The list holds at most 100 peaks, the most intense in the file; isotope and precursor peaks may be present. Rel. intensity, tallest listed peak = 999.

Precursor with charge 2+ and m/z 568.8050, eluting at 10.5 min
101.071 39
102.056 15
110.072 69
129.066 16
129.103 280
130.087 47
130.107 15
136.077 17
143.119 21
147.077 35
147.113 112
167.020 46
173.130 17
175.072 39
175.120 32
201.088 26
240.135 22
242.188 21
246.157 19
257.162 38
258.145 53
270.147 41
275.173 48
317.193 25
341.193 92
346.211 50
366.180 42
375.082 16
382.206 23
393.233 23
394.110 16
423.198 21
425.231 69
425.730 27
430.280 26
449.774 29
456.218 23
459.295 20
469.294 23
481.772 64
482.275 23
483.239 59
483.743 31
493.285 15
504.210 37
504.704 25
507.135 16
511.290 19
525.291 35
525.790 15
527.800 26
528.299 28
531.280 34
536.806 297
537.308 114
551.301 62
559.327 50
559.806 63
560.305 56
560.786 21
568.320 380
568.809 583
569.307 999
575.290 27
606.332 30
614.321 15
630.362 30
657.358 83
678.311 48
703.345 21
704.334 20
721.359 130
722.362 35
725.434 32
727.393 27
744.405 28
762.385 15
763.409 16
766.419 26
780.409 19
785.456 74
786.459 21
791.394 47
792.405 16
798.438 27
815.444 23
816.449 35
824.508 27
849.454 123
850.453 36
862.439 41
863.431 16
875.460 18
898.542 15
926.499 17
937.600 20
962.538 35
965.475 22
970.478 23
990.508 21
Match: SSIKDM(+15.99)IAQK, 99%
Mods: oxidation on M6 | Monoisotopic mass: 1135.5907 Da | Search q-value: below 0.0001 | Protein match: Thioredoxin (trx, Q72B01) | Species: Nitratidesulfovibrio vulgaris | Neutral mass: 1135.595 Da | Order taken from the database: none
Annotation:
- Q immonium, 101.071
- y1-H2O+, 129.103
- y1-NH3+, 130.087
- y1-H2O+ M+1, 130.107
- a2+, 147.077
- y1+, 147.113
- b2+, 175.072
- y2-H2O+, 257.162
- y2-NH3+, 258.145
- b3-H2O+, 270.147
- y2+, 275.173
- y3+, 346.211
- y7-CH4SO++, 393.233
- y7++, 425.231
- y7++ M+1, 425.730
- y8-CH4SO++, 449.774
- y4+, 459.295
- y8++, 481.772
- y8++ M+1, 482.275
- y9++, 525.291
- y9++ M+1, 525.790
- b5+, 531.280
- precursor-CH4SO++, 536.806
- precursor-CH4SO++ M+1, 537.308
- precursor-H2O++, 559.806
- precursor-H2O++ M+1, 560.305
- precursor++, 568.809
- y5+, 606.332
- b6-CH4SO+, 614.321
- y6-CH4SO+, 657.358
- b6+, 678.311
- y6-H2O+, 703.345
- y6-NH3+, 704.334
- y6+, 721.359
- y6+ M+1, 722.362
- a7+, 763.409
- y7-CH4SO+, 785.456
- y7-CH4SO+ M+1, 786.459
- b7+, 791.394
- b8-CH4SO+, 798.438
- y7+, 849.454
- y7+ M+1, 850.453
- b8+, 862.439
- y8-CH4SO+, 898.542
- b9-CH4SO+, 926.499
- y8+, 962.538

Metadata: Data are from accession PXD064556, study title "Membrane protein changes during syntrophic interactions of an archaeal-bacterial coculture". Organisms in this study: Nitratidesulfovibrio vulgaris str. Hildenborough and Methanococcus maripaludis S2. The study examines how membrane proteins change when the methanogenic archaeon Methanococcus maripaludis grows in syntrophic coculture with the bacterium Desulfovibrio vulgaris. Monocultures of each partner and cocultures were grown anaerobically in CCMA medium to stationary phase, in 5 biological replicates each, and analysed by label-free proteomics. The sample: material: whole cells; medium: CCMA medium, anaerobic, 37 °C; time: stationary phase. enzyme=trypsin. The fragmentation method was HCD, and the measurements were made on Orbitrap Exploris 480.